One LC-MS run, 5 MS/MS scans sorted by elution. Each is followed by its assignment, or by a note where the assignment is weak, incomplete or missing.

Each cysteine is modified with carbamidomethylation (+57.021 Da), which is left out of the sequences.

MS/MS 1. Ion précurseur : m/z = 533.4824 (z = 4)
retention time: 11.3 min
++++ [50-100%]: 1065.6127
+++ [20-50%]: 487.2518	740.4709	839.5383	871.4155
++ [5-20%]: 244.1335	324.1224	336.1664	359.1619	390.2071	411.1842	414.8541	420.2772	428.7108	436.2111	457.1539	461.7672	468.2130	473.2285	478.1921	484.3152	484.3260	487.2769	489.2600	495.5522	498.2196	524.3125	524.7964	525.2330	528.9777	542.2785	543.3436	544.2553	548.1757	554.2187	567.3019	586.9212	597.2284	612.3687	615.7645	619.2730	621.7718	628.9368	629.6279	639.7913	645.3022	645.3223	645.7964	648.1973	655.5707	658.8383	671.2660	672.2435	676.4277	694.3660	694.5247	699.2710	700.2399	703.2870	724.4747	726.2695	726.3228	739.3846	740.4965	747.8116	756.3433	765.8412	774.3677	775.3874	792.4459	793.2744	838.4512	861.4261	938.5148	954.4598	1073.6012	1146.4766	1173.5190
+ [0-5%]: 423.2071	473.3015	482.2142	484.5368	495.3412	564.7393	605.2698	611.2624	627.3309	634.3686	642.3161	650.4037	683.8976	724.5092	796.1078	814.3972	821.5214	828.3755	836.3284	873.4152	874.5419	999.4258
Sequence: QEDTENHPKT(ph)PESAPENK 90%
Chemical formula: C84H132N25O38P
Calculated mass: 2129.8903 Da
Error: +4.8 ppm
Bonds covered: 5 of 17
Measured neutral mass: 2129.900 Da
Order taken from the database: Q1-D3, T4-T10, S13-A14, P15-K18
Fragment ions: 487.2518 y4, 244.1335 y4++, 645.3223 y6, 774.3677 y7, 871.4155 y8, 436.2111 y8++, 586.9212 y15+++, 756.3433 y7-H2O, 954.4598 y9-H3PO4, 658.8383 y12-H3PO4++, 457.1539 b4-NH3, 700.2399 b6-NH3, 836.3284 b7-H2O, 528.9777 precursor-H2O++++

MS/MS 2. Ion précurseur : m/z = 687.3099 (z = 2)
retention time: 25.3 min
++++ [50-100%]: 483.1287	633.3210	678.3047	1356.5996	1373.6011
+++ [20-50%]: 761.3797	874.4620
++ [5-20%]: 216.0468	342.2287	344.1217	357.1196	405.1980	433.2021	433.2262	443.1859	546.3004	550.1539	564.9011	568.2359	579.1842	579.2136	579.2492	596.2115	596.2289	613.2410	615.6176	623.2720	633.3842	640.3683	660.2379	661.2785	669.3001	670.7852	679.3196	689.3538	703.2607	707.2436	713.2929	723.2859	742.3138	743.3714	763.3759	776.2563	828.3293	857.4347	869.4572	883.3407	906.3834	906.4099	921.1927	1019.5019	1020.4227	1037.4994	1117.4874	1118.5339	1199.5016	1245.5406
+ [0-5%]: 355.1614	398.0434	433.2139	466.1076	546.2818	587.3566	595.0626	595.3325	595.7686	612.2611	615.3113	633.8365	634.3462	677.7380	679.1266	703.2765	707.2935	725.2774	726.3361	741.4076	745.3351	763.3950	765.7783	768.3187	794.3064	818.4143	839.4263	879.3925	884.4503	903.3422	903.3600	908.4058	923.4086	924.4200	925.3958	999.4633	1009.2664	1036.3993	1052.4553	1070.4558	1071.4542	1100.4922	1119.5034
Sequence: QQY(ph)LQSIEER 99%
Chemical formula: C55H89N16O23P
Calculated mass: 1372.6024 Da
Error: +2.1 ppm
Bonds covered: 9 of 9
Measured neutral mass: 1372.605 Da
Order taken from the database: none
Fragment ions: 433.2021 y3, 546.2818 y4, 633.3210 y5, 761.3797 y6, 874.4620 y7, 1117.4874 y8, 1245.5406 y9, 623.2720 y9++, 613.2410 b4, 828.3293 b6, 1070.4558 b8, 1199.5016 b9, 615.3113 y5-H2O, 743.3714 y6-H2O, 857.4347 y7-NH3, 483.1287 b3-NH3, 596.2115 b4-NH3, 723.2859 b5-H2O, 923.4086 b7-H2O, 1052.4553 b8-H2O, 678.3047 precursor-H2O++, 1373.6011 precursor

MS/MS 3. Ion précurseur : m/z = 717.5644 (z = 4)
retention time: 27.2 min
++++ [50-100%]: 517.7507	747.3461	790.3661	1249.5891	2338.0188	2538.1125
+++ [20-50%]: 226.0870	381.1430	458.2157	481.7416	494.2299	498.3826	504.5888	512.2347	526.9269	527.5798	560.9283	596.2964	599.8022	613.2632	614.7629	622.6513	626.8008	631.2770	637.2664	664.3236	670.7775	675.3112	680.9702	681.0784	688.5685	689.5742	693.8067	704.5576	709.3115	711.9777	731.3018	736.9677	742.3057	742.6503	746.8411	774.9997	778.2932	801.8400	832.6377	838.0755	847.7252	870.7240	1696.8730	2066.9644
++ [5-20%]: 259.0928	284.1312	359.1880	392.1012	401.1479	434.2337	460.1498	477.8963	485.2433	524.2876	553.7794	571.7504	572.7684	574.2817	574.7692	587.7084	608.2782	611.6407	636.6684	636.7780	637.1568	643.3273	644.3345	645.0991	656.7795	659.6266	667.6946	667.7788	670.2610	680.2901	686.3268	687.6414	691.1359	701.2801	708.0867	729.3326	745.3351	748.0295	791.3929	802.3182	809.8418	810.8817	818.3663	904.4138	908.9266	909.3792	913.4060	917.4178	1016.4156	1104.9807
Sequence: EEASLLSHS(ph)PGTSNQSQPCS(ph)PKPIR 50%; EEAS(ph)LLSHSPGTSNQSQPCS(ph)PKPIR 25%; EEASLLS(ph)HSPGTSNQSQPCS(ph)PKPIR 10%
Measured neutral mass: 2866.228 Da
Fragment ions (best match): 517.7507 y8++, 1249.5891 y10, 917.4178 y16++, 742.3057 y19+++, 2338.0188 y20, 2538.1125 y22, 913.4060 y24+++, 259.0928 b2, 643.3273 b6, 809.8418 b15++, 572.7684 y9-H2O++, 791.3929 y14-H3PO4++, 512.2347 b5-H2O, 1016.4156 b9-H2O, 596.2964 b12-H3PO4++

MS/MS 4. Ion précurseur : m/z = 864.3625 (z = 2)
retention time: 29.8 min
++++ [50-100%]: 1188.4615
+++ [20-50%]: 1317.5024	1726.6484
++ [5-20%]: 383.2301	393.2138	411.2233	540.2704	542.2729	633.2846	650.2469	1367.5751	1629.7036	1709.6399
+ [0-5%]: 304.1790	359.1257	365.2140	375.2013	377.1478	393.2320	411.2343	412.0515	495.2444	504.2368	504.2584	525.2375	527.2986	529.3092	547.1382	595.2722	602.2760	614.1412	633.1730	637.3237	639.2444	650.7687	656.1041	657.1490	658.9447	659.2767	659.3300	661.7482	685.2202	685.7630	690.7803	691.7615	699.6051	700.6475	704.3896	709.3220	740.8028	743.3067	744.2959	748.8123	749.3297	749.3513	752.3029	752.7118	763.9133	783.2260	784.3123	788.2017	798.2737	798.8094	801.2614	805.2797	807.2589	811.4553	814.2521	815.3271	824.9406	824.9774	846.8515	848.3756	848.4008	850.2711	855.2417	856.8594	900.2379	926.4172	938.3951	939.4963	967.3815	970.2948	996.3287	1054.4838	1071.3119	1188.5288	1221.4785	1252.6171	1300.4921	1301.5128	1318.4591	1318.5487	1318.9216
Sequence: (pyro)-QLSVEPY(ph)SQEEAER 99%
Chemical formula: C70H107N18O31P
Calculated mass: 1726.7087 Da
Error: +1.0 ppm
Bonds covered: 9 of 13
Measured neutral mass: 1726.710 Da
Order taken from the database: Q1-L2, S3-V4, A12-R14
Fragment ions: 375.2013 y3, 504.2368 y4, 633.2846 y5, 848.3756 y7, 1188.4615 y9, 1317.5024 y10, 752.3029 y12++, 411.2233 b4, 540.2704 b5, 637.3237 b6, 967.3815 b8, 1300.4921 y10-NH3, 650.2469 y10-H2O++, 743.3067 y12-H2O++, 393.2138 b4-H2O, 383.2301 a4, 685.2202 internal PY(ph)SQE

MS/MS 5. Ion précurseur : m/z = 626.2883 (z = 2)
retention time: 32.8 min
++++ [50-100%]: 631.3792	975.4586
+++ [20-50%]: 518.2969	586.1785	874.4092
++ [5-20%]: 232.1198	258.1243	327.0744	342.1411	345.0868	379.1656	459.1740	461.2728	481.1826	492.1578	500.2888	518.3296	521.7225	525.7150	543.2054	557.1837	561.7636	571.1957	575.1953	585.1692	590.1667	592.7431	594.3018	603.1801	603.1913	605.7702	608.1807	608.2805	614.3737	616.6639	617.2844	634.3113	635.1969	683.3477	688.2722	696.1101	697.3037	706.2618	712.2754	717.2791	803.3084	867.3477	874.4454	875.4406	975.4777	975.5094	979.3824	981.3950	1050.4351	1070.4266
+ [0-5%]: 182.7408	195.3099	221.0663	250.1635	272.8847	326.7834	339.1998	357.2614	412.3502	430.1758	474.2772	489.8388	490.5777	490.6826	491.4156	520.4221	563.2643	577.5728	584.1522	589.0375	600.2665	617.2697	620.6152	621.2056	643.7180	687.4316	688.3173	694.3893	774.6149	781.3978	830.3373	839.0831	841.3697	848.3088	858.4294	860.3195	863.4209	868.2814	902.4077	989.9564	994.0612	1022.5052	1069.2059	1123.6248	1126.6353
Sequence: EFTY(ph)IGSLNK 99%
Chemical formula: C54H83N12O20P
Calculated mass: 1250.5584 Da
Error: +2.9 ppm
Bonds covered: 6 of 9
Measured neutral mass: 1250.562 Da
Order taken from the database: S7-K10
Fragment ions: 461.2728 y4, 518.2969 y5, 631.3792 y6, 874.4092 y7, 975.4586 y8, 561.7636 y9++, 500.2888 y5-H2O, 860.3195 b7-H2O, 617.2844 precursor-H2O++, 492.1578 internal FTY(ph)

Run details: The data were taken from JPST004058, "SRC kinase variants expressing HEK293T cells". Taxonomy: Homo sapiens. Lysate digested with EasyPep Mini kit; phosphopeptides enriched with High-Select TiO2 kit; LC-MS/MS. Proteolytic enzyme: trypsin.